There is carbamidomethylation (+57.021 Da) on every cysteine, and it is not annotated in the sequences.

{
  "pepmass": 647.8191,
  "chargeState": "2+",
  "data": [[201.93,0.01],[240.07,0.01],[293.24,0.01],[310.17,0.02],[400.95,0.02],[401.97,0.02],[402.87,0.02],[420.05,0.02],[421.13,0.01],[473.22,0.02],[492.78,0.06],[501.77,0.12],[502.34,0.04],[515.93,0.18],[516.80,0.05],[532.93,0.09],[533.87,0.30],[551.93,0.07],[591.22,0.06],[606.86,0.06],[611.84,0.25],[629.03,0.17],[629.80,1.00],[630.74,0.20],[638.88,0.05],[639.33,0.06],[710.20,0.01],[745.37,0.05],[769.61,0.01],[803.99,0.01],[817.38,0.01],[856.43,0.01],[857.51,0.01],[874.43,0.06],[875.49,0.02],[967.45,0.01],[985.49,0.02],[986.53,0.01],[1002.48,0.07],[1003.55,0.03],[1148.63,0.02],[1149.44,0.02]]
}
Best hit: YEKESGKYYK (confidence 99%)
Modified residues: none
Chemical formula: C60H87N13O19
Error: -0.4 ppm
Bonds covered: 5 of 9
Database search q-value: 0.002
Precursor neutral mass: 1293.624 Da
Peaks accounted for:
310.17 y2+
473.22 y3+
492.78 y8-H2O++
501.77 y8++
638.88 p-H2O++
745.37 y6+
856.43 y7-H2O+
874.43 y7+
875.49 y7+ isotope
967.45 b8-H2O+
1002.48 y8+
1003.55 y8+ isotope

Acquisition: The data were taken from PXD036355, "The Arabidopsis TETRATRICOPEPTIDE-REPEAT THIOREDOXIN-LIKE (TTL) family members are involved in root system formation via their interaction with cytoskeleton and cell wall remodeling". The biological source of the sample is Arabidopsis thaliana. Two-week-old seedlings expressing TTL3-GFP or free GFP; anti-GFP microbead immunoprecipitation, SDC elution, reduction/alkylation, SP3 digestion, C18 stage-tip desalting; 50 cm PepMap C18 nanoLC on Orbitrap Fusion with CID and HCD ion-trap MS/MS. Conditions of this sample: material: seedlings (2-week-old); extract: anti-GFP immunoprecipitate. Protein cleavage by trypsin. The peptides were measured on Orbitrap Fusion. The fragment scans are low resolution (about ±0.5 m/z).